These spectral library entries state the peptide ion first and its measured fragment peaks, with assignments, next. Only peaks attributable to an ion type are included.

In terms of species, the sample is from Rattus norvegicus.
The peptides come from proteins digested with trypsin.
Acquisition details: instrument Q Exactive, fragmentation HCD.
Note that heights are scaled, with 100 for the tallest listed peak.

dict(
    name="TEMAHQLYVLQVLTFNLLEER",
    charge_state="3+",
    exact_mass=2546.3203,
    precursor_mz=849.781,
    Mz=[1021.528,1073.504,1134.612,974.438,920.480,175.119,811.374,1233.681,773.414,1186.589,242.149,185.165,213.159,304.161,537.255,698.286,433.203,1314.638,546.288,659.365,1361.747,228.134,487.722,341.218,707.362,946.436,657.827,1003.517,570.233],
    RelativeIntensity=[100,86,82,58,53,46,39,35,34,31,30,25,24,24,21,21,21,20,18,17,14,14,13,12,10,10,10,10,9],
    annotation=["y8","b9","y9","b8","y7","y1","b7","y10","y6","b10","QL internal","VL-CO internal","VL internal","y2","b9^2+","b6","y3","b11","y4","y5","y11","QV internal","b8^2+","VLQ internal","b12^2+","a8","b11^2+","y8-H2O","b5"]
)
Match confidence: 0.99

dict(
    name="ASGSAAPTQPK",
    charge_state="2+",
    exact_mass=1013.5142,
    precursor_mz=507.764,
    Mz=[570.324,641.364,712.400,198.087,244.165,856.450,309.155,159.077,327.167,147.112,285.665,285.118,356.157],
    RelativeIntensity=[100,48,29,26,16,16,14,14,13,11,9,8,7],
    annotation=["y5","y6","y7","b3-H2O","y2","y9","PTQ-H2O internal","b2","PTQ internal","y1","y5^2+","b4-H2O","b5-H2O"]
)
Match confidence: 0.99

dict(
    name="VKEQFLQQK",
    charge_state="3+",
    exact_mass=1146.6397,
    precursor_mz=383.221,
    Mz=[386.202,385.219,258.144,516.318,147.113,240.098,524.793,257.160,275.171,403.230,663.381,258.107,774.412,632.339,257.124,242.150,228.170,920.480,615.313,533.270,646.356,485.272,405.175,903.454,387.164,339.202],
    RelativeIntensity=[100,71,54,44,38,28,27,26,26,20,18,18,14,14,13,13,12,11,11,10,9,9,9,9,8,8],
    annotation=["y3-NH3","y3-H2O","y2-NH3","y4","y1","EQ-H2O internal","y8^2+","y2-H2O","y2","y3","y5","EQ internal","y6-NH3","b5","QQ internal","LQ internal","b2","y7","b5-NH3","KEQF internal","y5-NH3","b4","EQF internal","y7-NH3","EQF-H2O internal","b3-H2O"]
)
Match confidence: 0.99

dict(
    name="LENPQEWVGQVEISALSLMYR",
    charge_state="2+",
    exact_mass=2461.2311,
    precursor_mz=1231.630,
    Mz=[1466.767,1565.833,1751.912,1182.615,355.161,1281.684,1053.560,940.489,669.340,226.119,1880.959,541.241,1409.746,782.420,640.311,996.474,897.406,711.322,175.119,357.177,853.461,159.092,582.307,258.109,338.181,1392.707,694.307,340.161,215.139,880.386,243.135,173.129,201.123],
    RelativeIntensity=[100,43,34,30,27,25,21,21,18,17,15,14,13,12,12,11,10,8,8,8,8,8,7,6,6,6,6,6,6,5,5,5,4],
    annotation=["y13","y14","y15","y10","PQE internal","y11","y9","y8","y5","PQ internal","b17","PQEW internal","y12","y6","PQEWV internal","b8","b7","b6","y1","b3","y7","imm W","y4","QE internal","y2","y12-NH3","b6-NH3","NPQ internal","a2","b7-NH3","b2","IS-CO internal","IS internal"]
)
Match confidence: 0.90

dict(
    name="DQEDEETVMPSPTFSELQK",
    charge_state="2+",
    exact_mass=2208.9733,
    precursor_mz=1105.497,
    Mz=[1133.582,1264.619,949.501,244.093,928.351,373.136,604.327,1363.688,829.283,1464.736,617.205,356.107,488.161,245.077,374.120,1036.519,751.394,847.295,227.065,1115.573,477.231,258.108,1077.406,599.189,946.358,147.113,388.253,471.140],
    RelativeIntensity=[100,59,28,21,16,14,12,12,11,11,10,10,10,10,10,8,8,7,7,6,4,3,3,3,3,3,3,3],
    annotation=["y10","y11","y8","b2","b8-H2O","b3","y5","y12","b7-H2O","y13","b5","b3-NH3","b4","ED internal","EDE internal","y9","y6","b7","b2-NH3","y10-H2O","FSEL internal","QE internal","b9","b5-H2O","b8","y1","y3","b4-NH3"]
)
Match confidence: 0.99

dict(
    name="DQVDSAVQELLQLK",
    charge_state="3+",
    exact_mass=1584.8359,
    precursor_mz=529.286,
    Mz=[244.092,501.338,743.462,854.498,614.419,242.149,260.196,871.519,598.246,616.252,388.254,427.258,371.229,370.244,147.113,256.091,343.159,355.232,458.186,373.171,243.133,274.104,258.108,545.219,227.065,484.277,441.159,227.175,527.207,326.134,185.056,226.082,371.188,715.327,215.139,725.445,284.122,215.102,216.097,159.076,225.123,302.133,203.066,230.114,214.154],
    RelativeIntensity=[100,74,63,63,48,44,40,40,36,34,33,31,31,28,28,27,25,25,21,20,17,17,17,17,16,14,12,8,8,7,7,7,7,7,7,6,6,5,5,5,5,5,5,5,5],
    annotation=["b2","y4","y6","y7-NH3","y5","LQ internal","y2","y7","b6-H2O","b6","y3","y7-H2O^2+","y3-NH3","y3-H2O","y1","DSA-H2O internal","b3","LLQ internal","b4","VDSA internal","EL internal","DSA internal","QE internal","b5","b2-NH3","QELL internal","b4-NH3","LL internal","b5-H2O","b3-NH3","DS-H2O internal","b2-H2O","QEL internal","b7","EL-CO internal","y6-H2O","VDS-H2O internal","VD internal","a2","SA internal","EL-H2O internal","VDS internal","DS internal","QE-CO internal","LQ-CO internal"]
)
Match confidence: 0.99